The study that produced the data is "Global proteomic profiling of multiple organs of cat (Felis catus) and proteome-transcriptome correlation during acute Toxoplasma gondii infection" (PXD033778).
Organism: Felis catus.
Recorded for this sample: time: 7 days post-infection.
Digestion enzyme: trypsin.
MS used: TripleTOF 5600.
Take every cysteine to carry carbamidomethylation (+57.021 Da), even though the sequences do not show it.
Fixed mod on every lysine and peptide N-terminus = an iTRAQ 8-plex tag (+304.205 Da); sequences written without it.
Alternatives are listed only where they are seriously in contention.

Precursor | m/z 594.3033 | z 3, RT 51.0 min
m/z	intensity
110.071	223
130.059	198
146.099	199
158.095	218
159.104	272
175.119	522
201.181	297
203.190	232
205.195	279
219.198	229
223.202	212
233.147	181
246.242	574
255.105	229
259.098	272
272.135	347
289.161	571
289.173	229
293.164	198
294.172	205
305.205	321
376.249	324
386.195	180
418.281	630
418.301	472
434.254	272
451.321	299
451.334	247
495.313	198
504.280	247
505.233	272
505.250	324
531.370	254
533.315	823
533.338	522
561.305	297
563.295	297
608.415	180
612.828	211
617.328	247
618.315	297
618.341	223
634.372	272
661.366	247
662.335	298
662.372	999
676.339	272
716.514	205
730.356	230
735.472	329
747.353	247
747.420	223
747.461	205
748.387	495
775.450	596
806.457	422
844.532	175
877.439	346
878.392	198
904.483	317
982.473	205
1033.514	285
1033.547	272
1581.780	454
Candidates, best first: {"IDELEEMLTNNR": "99%"}
Modifications: only the fixed ones
Theoretical neutral mass: 1779.8980 Da
Precursor error: -5.6 ppm
Matched intensity: 33%
Bonds covered: 9 of 11
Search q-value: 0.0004
From protein: NADH dehydrogenase [ubiquinone] iron-sulfur protein 2, mitochondrial (NDUFS2, A0ABI7XYQ6)
Matched peaks:
110.071	223	unassigned
130.059	198	unassigned
146.099	199	unassigned
158.095	218	y1-NH3
159.104	272	unassigned
175.119	522	y1
201.181	297	unassigned
203.190	232	unassigned
205.195	279	unassigned
219.198	229	unassigned
223.202	212	unassigned
233.147	181	unassigned
246.242	574	unassigned
255.105	229	unassigned
259.098	272	unassigned
272.135	347	y2-NH3
289.161	571	y2
289.173	229	unassigned
293.164	198	unassigned
294.172	205	unassigned
305.205	321	unassigned
376.249	324	unassigned
386.195	180	unassigned
418.281	630	unassigned
418.301	472	b1
434.254	272	unassigned
451.321	299	unassigned
451.334	247	unassigned
495.313	198	unassigned
504.280	247	unassigned
505.233	272	unassigned
505.250	324	unassigned
531.370	254	unassigned
533.315	823	b2
533.338	522	unassigned
561.305	297	unassigned
563.295	297	unassigned
608.415	180	unassigned
612.828	211	unassigned
617.328	247	y5
618.315	297	unassigned
618.341	223	unassigned
634.372	272	a3
661.366	247	unassigned
662.335	298	unassigned
662.372	999	b3
676.339	272	unassigned
716.514	205	unassigned
730.356	230	y6-H2O
735.472	329	unassigned
747.353	247	unassigned
747.420	223	unassigned
747.461	205	a4
748.387	495	y6
775.450	596	b4
806.457	422	unassigned
844.532	175	unassigned
877.439	346	unassigned
878.392	198	unassigned
904.483	317	b5
982.473	205	unassigned
1033.514	285	unassigned
1033.547	272	b6
1581.780	454	unassigned